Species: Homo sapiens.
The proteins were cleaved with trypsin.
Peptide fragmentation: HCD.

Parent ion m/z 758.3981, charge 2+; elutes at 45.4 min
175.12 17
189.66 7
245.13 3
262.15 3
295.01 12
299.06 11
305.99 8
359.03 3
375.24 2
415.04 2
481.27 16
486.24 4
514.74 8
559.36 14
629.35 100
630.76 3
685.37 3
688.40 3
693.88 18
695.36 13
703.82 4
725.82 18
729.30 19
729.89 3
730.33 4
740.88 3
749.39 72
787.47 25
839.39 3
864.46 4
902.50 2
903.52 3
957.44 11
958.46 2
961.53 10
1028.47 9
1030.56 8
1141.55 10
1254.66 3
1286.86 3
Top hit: EEARQDVEALLSR (near certain, 99%)
PTMs: none
Molecular formula: C62H106N20O24
Precursor error: +8.4 ppm
Backbone bonds with an ion: 11 of 12
Stretches of unproven order: A3-R4
Fragment ions: 175.12 -> y1, 245.13 -> y2-NH3, 262.15 -> y2, 375.24 -> y3, 486.24 -> b4, 514.74 -> b9^2, 559.36 -> y5, 629.35 -> y11^2, 685.37 -> y12-NH3^2, 688.40 -> y6, 693.88 -> y12^2, 749.39 -> precursor-H2O^2, 787.47 -> y7, 902.50 -> y8, 957.44 -> b8, 1028.47 -> b9, 1030.56 -> y9, 1141.55 -> b10